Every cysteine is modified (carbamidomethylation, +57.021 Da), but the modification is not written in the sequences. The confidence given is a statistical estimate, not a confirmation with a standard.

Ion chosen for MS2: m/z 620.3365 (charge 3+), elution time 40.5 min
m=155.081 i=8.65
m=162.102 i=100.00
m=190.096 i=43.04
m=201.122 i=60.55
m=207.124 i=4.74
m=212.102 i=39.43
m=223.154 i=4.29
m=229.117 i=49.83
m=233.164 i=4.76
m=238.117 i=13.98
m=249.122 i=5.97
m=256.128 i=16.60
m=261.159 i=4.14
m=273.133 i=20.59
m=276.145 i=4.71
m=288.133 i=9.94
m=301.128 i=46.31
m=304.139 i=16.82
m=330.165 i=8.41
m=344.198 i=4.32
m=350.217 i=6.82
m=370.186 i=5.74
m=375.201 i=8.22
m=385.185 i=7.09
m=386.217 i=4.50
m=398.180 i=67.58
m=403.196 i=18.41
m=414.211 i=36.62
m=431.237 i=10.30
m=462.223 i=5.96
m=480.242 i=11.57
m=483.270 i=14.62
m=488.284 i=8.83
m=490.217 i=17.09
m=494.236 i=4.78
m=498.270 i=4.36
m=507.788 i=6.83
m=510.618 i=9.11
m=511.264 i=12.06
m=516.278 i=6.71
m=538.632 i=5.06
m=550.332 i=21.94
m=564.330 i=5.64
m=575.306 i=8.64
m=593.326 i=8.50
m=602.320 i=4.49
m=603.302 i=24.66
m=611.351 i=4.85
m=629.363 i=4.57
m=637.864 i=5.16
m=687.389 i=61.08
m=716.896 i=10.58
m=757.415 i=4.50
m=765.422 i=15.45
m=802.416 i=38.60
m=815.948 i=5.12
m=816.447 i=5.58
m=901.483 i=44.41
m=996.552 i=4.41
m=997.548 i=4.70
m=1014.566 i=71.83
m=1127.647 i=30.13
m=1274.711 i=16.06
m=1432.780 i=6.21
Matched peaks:
y2 +FR[Dimethyl] 350.217
y4 +SI 550.332
y5 +H 687.389
y5++ 344.198
y6 +D 802.416
y7 +V 901.483
y8 +L 1014.566
y8++ 507.788
y9 +I 1127.647
y9++ 564.330
y10 +F 1274.711
y10++ 637.864
y12 +GT 1432.780
y12++ 716.896
y13++ +P 765.422
y13+++ 510.618
y14++ +T 815.948
b2 +VE 229.117
b3 +T 330.165
y8-H2O 996.552
y8-NH3 997.548
a2 201.122
PG internal 155.081
FI-CO internal 233.164
TPG-H2O internal 238.117
TF internal 249.122
TPG internal 256.128
FI internal 261.159
PGTF internal 403.196
PGTFI internal 516.278
PGTFIL internal 629.363
y14++ iso1 816.447
Matches:
  VETPGTFILVDHSIFR[Dimethyl], 0.85
  something unlisted, 0.15
Calculated mass: 1857.9989 Da | Precursor error: -6.0 ppm | Cleavages seen: 11 of 15 | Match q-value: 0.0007 | Protein: Copper-containing nitrite reductase (Fjoh_2418, A5FH74) | Location: 303-318 | Taxon: Flavobacterium johnsoniae | Neutral mass: 1857.988 Da

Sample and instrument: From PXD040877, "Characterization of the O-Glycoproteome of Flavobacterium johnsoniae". Sample species: Flavobacterium johnsoniae UW101. The proteins had been digested by trypsin. The instrument used was Orbitrap Fusion Lumos.